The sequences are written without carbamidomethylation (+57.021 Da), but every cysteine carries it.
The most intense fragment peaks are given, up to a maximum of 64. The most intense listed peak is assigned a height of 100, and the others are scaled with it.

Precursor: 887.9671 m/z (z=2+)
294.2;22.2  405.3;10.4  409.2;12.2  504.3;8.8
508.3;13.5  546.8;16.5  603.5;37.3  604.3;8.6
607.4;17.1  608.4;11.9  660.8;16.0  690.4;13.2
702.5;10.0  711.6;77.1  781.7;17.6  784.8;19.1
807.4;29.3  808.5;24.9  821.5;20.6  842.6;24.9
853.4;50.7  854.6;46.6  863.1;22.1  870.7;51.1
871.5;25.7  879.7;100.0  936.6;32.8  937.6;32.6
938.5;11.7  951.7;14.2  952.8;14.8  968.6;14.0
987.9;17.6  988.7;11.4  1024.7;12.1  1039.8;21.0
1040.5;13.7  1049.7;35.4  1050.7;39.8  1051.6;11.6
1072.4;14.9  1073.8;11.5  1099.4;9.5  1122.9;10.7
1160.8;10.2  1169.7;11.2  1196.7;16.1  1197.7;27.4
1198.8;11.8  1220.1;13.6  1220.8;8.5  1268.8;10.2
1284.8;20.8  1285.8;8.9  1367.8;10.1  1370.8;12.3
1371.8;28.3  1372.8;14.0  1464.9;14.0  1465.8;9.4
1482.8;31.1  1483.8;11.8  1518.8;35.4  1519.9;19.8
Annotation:
294.2 → y2+
409.2 → y3+
508.3 → y4+
607.4 → y5+
807.4 → y7+
936.6 → y8+
1049.7 → y9+
1196.7 → y10+
1370.8 → y12+
405.3 → b3+
968.6 → b8+
702.5 → y6-H2O+
821.5 → b7-H2O+
1464.9 → b13-NH3+
1465.8 → b13-NH3+ 13C
Peptide call: EKFSSFIESIVVDFK
Posterior probability: 0.99
Mods: none; Calculated mass: 1773.9189 Da; Intensity explained: 20%; Backbone bonds with an ion: 9 of 14; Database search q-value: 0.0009; Observed mass: 1773.920 Da; Order not fixed by the main ion series: E1-F3, S9-I10, F14-K15

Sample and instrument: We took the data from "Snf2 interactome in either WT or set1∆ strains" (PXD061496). The sample analysed here came from Saccharomyces cerevisiae. Recorded for this sample: material: Snf2-GFP affinity purification; extract: GFP nanobody pull-down, in-gel trypsin digest. The peptides result from digestion with trypsin. Instrument used: Orbitrap Fusion. MS2 resolution: low (0.5 m/z tolerance).